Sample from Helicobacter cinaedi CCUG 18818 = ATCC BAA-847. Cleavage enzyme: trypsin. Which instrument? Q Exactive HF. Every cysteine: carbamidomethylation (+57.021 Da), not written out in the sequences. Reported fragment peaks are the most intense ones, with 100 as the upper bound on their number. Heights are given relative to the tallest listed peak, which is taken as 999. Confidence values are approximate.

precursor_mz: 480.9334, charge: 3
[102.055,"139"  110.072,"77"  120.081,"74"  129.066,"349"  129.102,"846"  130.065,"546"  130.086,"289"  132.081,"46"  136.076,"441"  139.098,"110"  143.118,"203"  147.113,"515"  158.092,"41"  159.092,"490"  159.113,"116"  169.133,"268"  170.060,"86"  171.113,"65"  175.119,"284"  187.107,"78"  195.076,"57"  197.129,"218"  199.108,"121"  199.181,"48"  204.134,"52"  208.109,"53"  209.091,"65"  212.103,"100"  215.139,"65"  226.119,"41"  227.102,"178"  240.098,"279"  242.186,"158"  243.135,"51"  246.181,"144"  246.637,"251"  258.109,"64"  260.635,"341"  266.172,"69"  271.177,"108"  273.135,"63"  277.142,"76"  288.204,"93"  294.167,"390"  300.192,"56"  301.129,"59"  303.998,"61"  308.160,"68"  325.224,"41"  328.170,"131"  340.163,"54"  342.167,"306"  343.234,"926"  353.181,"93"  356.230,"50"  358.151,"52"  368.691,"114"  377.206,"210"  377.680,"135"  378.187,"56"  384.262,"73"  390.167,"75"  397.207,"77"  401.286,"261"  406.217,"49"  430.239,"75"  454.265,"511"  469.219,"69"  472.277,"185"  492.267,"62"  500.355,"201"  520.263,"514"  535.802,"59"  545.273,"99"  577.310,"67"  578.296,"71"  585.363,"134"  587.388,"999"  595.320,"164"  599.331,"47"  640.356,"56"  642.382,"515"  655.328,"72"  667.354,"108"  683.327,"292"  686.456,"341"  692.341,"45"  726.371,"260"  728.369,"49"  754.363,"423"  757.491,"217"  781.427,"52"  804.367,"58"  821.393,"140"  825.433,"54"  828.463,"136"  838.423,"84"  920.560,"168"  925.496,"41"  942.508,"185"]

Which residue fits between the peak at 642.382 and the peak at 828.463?
The gap amounts to 186.081; the matching residue is tryptophan (W) at residue mass 186.079.

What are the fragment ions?
- y1, 147.11
- y2, 246.18
- y3, 343.23
- y4, 472.28
- y5, 585.36
- y6, 642.38
- y7, 828.46
- y8, 942.51
- y9²⁺, 535.80
- b2, 258.11
- y1-H2O, 129.10
- y1-NH3, 130.09
- y3-H2O, 325.22
- y4-H2O, 454.27
- y7-NH3²⁺, 406.22
- b2-H2O, 240.10
- b3-H2O, 353.18
- b5-H2O, 595.32
- b7-H2O, 838.42
- a1, 102.06
- int LKN, 356.23
- int NWG, 358.15
- int GIEP, 397.21
- Imm-W, 159.09

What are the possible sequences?
EQLKNWGIEPVK
Match confidence: confident
Lower-ranked matches: none in contention
Probable second peptide in the scan: RHPEYAVSVLLR/3 at m/z 480.61, with y1 175.12, y2 288.20, b2 294.17, y3 401.29, y4 500.36, b4 520.26, y5 587.39, b5 683.33, y6 686.46, b6 754.36, y7 757.49, y8 920.56